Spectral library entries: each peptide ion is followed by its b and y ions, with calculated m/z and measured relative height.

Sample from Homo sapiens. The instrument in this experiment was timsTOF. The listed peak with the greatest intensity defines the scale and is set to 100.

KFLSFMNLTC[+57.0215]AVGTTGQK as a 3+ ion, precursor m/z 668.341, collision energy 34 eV
433.241	24 = y4+
461.227	45 = y9++
511.750	63 = y10++
534.288	43 = y5+
568.292	100 = y11++
591.310	52 = y6+
623.355	54 = b5+
690.378	53 = y7+
735.368	49 = b13++
754.396	48 = b6+
864.926	7 = b16++
868.439	55 = b7+
921.446	84 = y9+
981.523	46 = b8+
1022.494	19 = y10+

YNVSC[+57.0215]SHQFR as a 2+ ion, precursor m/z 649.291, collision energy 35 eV
278.114	79 = b2+
322.187	56 = y2+
377.182	31 = b3+
450.246	69 = y3+
464.214	60 = b4+
587.305	88 = y4+
674.337	100 = y5+
834.368	73 = y6+
848.336	62 = b7+
921.400	65 = y7+
1020.468	45 = y8+
1134.511	19 = y9+

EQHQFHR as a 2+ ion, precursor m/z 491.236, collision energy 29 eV
312.178	41 = y2+
395.167	41 = b3+
459.246	64 = y3+
587.305	52 = y4+
724.364	53 = y5+
852.422	100 = y6+

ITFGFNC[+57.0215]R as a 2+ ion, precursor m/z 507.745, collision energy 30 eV
335.150	78 = y2+
449.193	45 = y3+
596.261	86 = y4+
653.282	79 = y5+
800.351	93 = y6+
901.398	100 = y7+

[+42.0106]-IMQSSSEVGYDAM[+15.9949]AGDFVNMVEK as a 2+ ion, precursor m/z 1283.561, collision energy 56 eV
506.264	42 = y4+
620.307	100 = y5+
866.444	17 = y7+
904.408	83 = b8+
1038.492	32 = y9+
1109.530	25 = y10+
1124.493	70 = b10+

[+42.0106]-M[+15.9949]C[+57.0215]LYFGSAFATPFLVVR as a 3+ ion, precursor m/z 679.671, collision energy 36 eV
365.734	100 = y6++
373.256	86 = y3+
416.258	86 = y7++
486.340	72 = y4+
633.408	59 = y5+
730.461	62 = y6+
831.509	64 = y7+
844.464	32 = y15++
902.546	56 = y8+

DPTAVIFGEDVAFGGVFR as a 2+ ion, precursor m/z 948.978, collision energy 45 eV
314.135	63 = b3+
385.172	65 = b4+
484.240	100 = b5+
535.299	74 = y5+
597.324	33 = b6+
682.367	28 = y6+
744.393	83 = b7+
753.404	54 = y7+
967.500	12 = y9+
1144.552	74 = b11+
1153.564	63 = y11+
1300.632	92 = y12+
1413.716	88 = y13+
1512.785	56 = y14+

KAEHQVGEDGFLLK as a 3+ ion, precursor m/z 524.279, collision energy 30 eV
373.281	47 = y3+
466.241	69 = b4+
497.733	45 = b9++
526.244	100 = b10++
577.371	23 = y5+
594.299	41 = b5+
621.828	28 = y11++
692.398	34 = y6+
693.368	44 = b6+
821.440	38 = y7+
878.462	41 = y8+
977.530	57 = y9+

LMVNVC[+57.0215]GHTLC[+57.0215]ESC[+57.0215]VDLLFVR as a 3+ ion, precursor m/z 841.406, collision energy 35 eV
245.132	100 = b2+
344.200	83 = b3+
421.256	74 = y3+
534.340	96 = y4+
554.795	71 = y9++
751.333	46 = b13++
762.451	11 = y6+
861.519	48 = y7+
911.423	41 = b8+
983.453	78 = y16++
1012.470	69 = b9+
1090.008	80 = y18++
1139.542	44 = y19++

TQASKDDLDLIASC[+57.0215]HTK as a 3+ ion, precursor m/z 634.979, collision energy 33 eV
301.151	46 = b3+
487.725	28 = b9++
545.250	36 = y4+
631.305	22 = b6+
632.282	40 = y5+
636.328	84 = b12++
694.330	24 = y12++
703.319	100 = y6+
746.332	25 = b7+
758.377	25 = y13++
801.893	31 = y14++
816.403	51 = y7+
837.412	28 = y15++
859.416	30 = b8+
901.441	26 = y16++
929.487	42 = y8+
974.443	21 = b9+
1044.514	22 = y9+
1087.527	14 = b10+
1200.611	19 = b11+

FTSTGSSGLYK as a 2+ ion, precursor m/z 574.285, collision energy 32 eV
567.314	100 = y5+
654.346	34 = y6+
711.367	42 = y7+
812.415	46 = y8+
899.447	94 = y9+
1000.495	74 = y10+
1001.457	23 = b10+